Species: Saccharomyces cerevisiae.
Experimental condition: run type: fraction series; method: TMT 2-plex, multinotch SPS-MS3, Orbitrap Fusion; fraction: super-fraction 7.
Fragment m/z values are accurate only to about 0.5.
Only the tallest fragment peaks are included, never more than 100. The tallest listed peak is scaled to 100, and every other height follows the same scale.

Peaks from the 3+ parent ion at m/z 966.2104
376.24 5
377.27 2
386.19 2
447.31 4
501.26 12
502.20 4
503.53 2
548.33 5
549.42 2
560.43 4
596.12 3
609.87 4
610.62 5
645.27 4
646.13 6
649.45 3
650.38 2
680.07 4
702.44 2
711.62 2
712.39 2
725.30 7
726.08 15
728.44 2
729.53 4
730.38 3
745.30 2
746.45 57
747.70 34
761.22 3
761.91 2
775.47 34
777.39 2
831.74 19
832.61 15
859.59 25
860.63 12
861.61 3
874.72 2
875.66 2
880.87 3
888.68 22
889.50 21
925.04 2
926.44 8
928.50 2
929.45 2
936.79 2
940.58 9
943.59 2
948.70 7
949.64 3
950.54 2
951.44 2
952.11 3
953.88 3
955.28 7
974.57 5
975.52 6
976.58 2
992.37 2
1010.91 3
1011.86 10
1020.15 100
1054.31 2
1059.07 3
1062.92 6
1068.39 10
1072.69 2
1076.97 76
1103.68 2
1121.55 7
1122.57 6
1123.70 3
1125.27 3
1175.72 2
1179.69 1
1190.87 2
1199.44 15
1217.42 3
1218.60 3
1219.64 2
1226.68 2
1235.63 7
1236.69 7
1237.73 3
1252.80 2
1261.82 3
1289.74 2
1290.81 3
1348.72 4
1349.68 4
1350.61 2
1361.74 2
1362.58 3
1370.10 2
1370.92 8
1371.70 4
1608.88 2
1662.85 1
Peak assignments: y(1) +K[TMT6plex] at 376.24 | y(2) +A at 447.31 | y(3) +T at 548.33 | y(4) +T at 649.45 | y(5) +P at 746.45 | y(6) +L at 859.59 | y(7) +D at 974.57 | y(8) +F at 1121.55 | y(9) +N at 1235.63 | y(10) +L at 1348.72 | b(2) +[TMT6plex]-GV at 386.19 | b(3) +D at 501.26 | b(6)++ +FK[TMT6plex]N at 560.43 | b(7)++ +V at 609.87 | b(8) +A at 1289.74 | b(11)++ +C[Carbamidomethyl]VL at 831.74 | b(12)++ +N at 888.68 | y(5)-H2O at 728.44 | y(1) 13C at 377.27 | b(3) 13C at 502.20 | y(3) 13C at 549.42 | y(6) 13C at 860.63 | y(8) 13C at 1122.57 | y(9) 13C at 1236.69
Matches: {"[TMT6plex]-GVDFK[TMT6plex]NVAC[Carbamidomethyl]VLNFDLPTTAK[TMT6plex]": 0.99}
Chemical formula: C123[13C]12H217N28[15N]3O36S; Calculated monoisotopic mass: 2895.6137 Da; Precursor error: -1.5 ppm; Matched intensity: 29%; Bonds covered: 15 of 19; Protein match: ATP-dependent RNA helicase DBP9 (DBP9, Q06218); Organism: Saccharomyces cerevisiae; Measured neutral mass: 2895.609 Da; Stretches of unproven order: G1-V2, F4-N6, C9-V10